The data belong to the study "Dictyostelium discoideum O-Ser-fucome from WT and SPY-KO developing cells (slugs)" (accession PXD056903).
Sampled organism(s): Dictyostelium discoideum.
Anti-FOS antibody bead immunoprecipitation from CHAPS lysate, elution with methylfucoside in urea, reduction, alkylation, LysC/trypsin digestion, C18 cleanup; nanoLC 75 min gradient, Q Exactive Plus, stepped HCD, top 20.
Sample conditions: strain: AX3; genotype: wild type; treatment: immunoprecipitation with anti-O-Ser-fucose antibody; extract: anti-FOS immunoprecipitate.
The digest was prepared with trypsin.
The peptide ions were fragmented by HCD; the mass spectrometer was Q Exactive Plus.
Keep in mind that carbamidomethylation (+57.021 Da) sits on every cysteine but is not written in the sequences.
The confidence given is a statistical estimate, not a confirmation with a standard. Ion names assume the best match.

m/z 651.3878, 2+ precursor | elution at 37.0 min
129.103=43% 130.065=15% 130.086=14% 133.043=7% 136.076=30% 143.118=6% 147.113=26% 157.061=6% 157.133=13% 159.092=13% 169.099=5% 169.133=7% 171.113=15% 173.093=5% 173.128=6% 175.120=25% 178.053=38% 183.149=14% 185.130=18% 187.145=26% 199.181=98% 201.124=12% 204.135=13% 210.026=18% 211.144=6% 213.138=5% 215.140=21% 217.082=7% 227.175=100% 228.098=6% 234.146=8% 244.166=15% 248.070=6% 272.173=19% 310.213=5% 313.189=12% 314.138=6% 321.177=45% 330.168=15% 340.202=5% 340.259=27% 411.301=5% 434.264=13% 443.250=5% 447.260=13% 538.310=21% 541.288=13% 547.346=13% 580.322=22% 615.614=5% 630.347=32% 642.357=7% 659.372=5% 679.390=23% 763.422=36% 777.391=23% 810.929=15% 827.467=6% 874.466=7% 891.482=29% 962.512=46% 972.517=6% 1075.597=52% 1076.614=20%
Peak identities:
y1 +K	147.113
y2 +S	234.146
y3 +S	321.177
y4 +I	434.264
y5 +L	547.346
y7 +SE	763.422
y8 +Q	891.482
y9 +A	962.512
y10 +L	1075.597
y10^2+	538.310
b2 +LL	227.175
b3 +L	340.259
b4 +A	411.301
y1-H2O	129.103
y1-NH3	130.086
y6-NH3	659.372
y8-NH3	874.466
a2	199.181
internal LA-CO	157.133
internal IS-CO	173.128
internal LA	185.130
internal IS	201.124
internal SE	217.082
internal LAQ	313.189
internal SEL	330.168
internal SELI	443.250
Peptide call: LLLAQSELISSK (high, 99%)
Mods: none | Bond coverage: 9 of 11 | Protein's organism: Dictyostelium discoideum